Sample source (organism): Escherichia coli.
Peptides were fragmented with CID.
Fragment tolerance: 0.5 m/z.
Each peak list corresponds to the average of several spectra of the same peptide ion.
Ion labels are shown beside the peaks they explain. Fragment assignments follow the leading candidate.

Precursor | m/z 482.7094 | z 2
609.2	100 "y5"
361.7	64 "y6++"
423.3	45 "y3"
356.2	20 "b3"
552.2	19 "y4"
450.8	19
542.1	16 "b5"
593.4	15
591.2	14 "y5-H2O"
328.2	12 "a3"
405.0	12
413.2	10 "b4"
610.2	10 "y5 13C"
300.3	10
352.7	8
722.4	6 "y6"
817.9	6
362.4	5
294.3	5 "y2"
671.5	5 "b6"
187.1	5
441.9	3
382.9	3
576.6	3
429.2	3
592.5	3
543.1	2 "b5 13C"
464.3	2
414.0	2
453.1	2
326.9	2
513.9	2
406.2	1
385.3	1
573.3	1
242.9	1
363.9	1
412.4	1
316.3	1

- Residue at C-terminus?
  Lysine [K].

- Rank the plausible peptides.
  Q(pyro)MLGEEM(ox)K
Probability correct: 0.99

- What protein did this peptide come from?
  Malate synthase A (aceB, P08997), residues 481 to 488.